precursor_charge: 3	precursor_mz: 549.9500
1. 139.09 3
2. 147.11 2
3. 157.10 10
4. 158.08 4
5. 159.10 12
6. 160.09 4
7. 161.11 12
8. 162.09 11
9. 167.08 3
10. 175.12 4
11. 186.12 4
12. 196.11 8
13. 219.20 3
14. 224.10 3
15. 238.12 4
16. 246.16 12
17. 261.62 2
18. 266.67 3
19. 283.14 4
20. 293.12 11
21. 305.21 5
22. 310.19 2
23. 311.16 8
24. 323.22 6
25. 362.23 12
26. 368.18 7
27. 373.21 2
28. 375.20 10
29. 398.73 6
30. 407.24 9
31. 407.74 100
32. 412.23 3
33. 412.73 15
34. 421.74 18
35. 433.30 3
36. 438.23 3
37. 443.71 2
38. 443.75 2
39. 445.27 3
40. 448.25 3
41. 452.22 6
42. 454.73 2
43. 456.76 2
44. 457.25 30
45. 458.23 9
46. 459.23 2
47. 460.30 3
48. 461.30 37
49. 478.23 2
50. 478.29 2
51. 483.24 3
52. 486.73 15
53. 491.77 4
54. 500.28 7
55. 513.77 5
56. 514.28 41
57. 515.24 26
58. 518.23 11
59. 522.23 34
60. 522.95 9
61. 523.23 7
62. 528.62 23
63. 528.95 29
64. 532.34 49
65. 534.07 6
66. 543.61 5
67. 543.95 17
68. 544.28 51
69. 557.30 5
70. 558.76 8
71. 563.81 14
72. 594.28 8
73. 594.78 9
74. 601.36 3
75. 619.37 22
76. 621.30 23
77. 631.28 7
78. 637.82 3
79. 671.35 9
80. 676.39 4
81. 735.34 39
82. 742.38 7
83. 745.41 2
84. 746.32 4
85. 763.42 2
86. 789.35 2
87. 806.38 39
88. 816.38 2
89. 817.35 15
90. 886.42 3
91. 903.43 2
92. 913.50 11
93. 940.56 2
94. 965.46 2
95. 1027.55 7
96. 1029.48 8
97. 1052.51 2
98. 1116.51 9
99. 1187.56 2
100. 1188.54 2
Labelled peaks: 175.12: y1 +R | 246.16: y2 +A | 375.20: y3 +E | 522.23: y4 +M[Oxidation] | 261.62: y4 2+ | 621.30: y5 +V | 311.16: y5 2+ | 735.34: y6 +N | 368.18: y6 2+ | 806.38: y7 +A | 903.43: y8 +P | 452.22: y8 2+ | 486.73: y9 2+ +S[Dehydrated] | 1029.48: y10 +G | 515.24: y10 2+ | 1116.51: y11 +S | 558.76: y11 2+ | 1187.56: y12 +A | 594.28: y12 2+ | 362.23: b1 +[iTRAQ8plex]-G | 461.30: b2 +V | 532.34: b3 +A | 619.37: b4 +S | 676.39: b5 +G | 745.41: b6 +S[Dehydrated] | 913.50: b8 +PA | 1027.55: b9 +N | 458.23: y4-CH4SO | 557.30: y5-CH4SO | 671.35: y6-CH4SO | 742.38: y7-CH4SO | 789.35: y7-NH3 | 886.42: y8-NH3 | 443.71: y8-NH3 2+ | 454.73: y9-CH4SO 2+ | 478.23: y9-NH3 2+ | 483.24: y10-CH4SO 2+ | 1052.51: y11-CH4SO | 601.36: b4-H2O | 433.30: a2 | 528.62: precursor-CH4SO 3+ | 543.95: precursor-H2O 3+ | 544.28: precursor-NH3 3+ | 139.09: internal S[Dehydrated]P-CO | 167.08: internal S[Dehydrated]P | 224.10: internal GS[Dehydrated]P | 238.12: internal S[Dehydrated]PA | 283.14: internal PAN | 528.95: precursor-CH4SO 3+ iso1 | 594.78: y12 2+ iso1
Candidates, best first:
* [iTRAQ8plex]-GVASGS[Dehydrated]PANVM[Oxidation]EAR (fairly confident)
Molecular formula: C61[13C]7H114N21[15N]O23S
Calculated monoisotopic mass: 1646.8353 Da
Precursor error: -4.3 ppm
Backbone bonds with an ion: 13 of 13

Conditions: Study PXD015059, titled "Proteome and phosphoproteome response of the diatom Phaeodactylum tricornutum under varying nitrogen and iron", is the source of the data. The origin of the sample is Phaeodactylum tricornutum. Recorded for this sample: material: cells. The enzyme used for digestion was trypsin. Instrument: LTQ Orbitrap Velos.